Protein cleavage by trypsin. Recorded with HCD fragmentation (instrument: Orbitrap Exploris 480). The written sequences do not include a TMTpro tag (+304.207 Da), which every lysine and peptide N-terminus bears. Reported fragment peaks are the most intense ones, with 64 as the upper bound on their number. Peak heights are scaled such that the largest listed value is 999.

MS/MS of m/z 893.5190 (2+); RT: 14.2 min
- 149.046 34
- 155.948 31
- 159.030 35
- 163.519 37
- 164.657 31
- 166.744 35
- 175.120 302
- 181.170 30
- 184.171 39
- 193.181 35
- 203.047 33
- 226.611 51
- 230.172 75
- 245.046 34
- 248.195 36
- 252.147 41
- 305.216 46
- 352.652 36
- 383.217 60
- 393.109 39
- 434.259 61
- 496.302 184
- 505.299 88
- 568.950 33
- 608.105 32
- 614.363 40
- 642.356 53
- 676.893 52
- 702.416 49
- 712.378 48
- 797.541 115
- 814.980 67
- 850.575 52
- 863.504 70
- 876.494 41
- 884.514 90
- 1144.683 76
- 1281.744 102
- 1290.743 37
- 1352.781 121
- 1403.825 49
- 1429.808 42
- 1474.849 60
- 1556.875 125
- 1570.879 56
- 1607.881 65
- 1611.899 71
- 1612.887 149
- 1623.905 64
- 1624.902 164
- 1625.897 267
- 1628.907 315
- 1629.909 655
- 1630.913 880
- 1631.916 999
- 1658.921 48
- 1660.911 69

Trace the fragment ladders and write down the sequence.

Precursor m/z 893.5190, charge 2+, neutral mass 1785.023 Da.

y series from the C-terminal end, starting value H2O + H+ (19.018):
y1 175.120: +156.102 = R
y3 383.217: +208.097 = a gap that could be A + H
y4 496.302: +113.085 = L/I
y6 712.378: +216.076 = a gap that could be C + L/I, or D + T, or E + S
y7 1144.683: +432.305 = K(+304.21)
y8 1281.744: +137.061 = H
y9 1352.781: +71.037 = A
Mass difference, last y ion to MH+: 433.25 = E with the terminal +304.21

b series, read from the N-terminus, starting from a proton (1.007):
b1 434.259: +433.252 = E with the terminal +304.21
b2 505.299: +71.040 = A
b3 642.356: +137.057 = H
b(n) 1290.743: +648.387 = a gap that this step does not resolve
b(n) 1403.825: +113.082 = L/I
b(n) 1474.849: +71.024 = A
The last b ion falls 293.17 short of MH+ minus water, which corresponds to a gap that could be H + R

Between the cleavages of b 1474.849 and y 175.120, by the precursor mass: 137.07 = H

Combined: EAHK(216.076 Da)LAHR. These steps give only the mass of each gap. Read L as L or I.

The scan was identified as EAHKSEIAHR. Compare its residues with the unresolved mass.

216.076: SE, 216.075 by calculation
The whole peptide comes to 1785.014 Da, against 1785.023 measured.

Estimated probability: 99%
Peak annotations: [(175.120, "y1"), (496.302, "y4"), (1352.781, "y9"), (1281.744, "y8"), (884.514, "prec-H2O++"), (505.299, "b2"), (1144.683, "y7"), (434.259, "b1"), (1474.849, "b8"), (383.217, "y3"), (642.356, "b3"), (676.893, "y9++"), (702.416, "b7++"), (1403.825, "b7"), (712.378, "y6"), (305.216, "intact tag"), (614.363, "a3"), (1290.743, "b6")]